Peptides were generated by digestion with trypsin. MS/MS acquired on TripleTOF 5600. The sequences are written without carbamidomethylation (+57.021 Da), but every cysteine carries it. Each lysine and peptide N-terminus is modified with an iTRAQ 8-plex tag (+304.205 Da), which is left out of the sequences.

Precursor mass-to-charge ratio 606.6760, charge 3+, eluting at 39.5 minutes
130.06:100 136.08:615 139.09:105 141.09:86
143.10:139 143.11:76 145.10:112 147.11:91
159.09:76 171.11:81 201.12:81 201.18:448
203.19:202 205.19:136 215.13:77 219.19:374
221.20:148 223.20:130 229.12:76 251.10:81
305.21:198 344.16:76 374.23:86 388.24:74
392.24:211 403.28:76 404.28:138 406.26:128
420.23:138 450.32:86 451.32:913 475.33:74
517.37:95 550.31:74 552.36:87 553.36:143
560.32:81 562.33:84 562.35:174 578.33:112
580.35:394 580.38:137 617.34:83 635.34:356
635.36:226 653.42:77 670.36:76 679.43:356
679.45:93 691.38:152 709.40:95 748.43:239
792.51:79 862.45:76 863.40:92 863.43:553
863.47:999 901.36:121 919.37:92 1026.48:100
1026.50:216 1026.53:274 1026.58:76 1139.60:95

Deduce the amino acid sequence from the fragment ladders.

Taking the precursor at m/z 606.6760 with its charge of 3+, we get a neutral mass of 1817.006 Da.

Stepping through the y ions from the C-terminus, beginning from water plus a proton (19.018):
y1 451.32: +432.30 = K(+304.21)
y2 580.35: +129.03 = E
y3 679.43: +99.08 = V
y4 792.51: +113.08 = L/I
Intact peptide (MH+) less the final y ion: 1025.50 = an unassigned stretch

The b series goes from the N-terminus, and its starting value is a proton (1.007):
b1 392.24: +391.23 = S with the terminal +304.21
b2 578.33: +186.09 = W
b3 635.34: +57.01 = G
b4 748.43: +113.09 = L/I
b5 863.47: +115.04 = D
b6 1026.53: +163.06 = Y
b7 1139.60: +113.07 = L/I
Last b ion to MH+ minus water: 660.40 = an unassigned stretch

Peptide match SWGIDYIVEK; calc. mass 1817.018 Da. These steps cannot tell L from I.

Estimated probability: 99%
Peak labels: 136.08 = Imm-Y, 159.09 = Imm-W, 171.11 = internal GI, 229.12 = internal ID, 305.21 = cleaved tag, 388.24 = y4-17^2+, 392.24 = b1, 451.32 = y1, 560.32 = b2-18, 562.35 = y2-18, 578.33 = b2, 580.35 = y2, 617.34 = b3-18, 635.34 = b3, 679.43 = y3, 748.43 = b4, 792.51 = y4, 863.47 = b5, 1026.53 = b6, 1139.60 = b7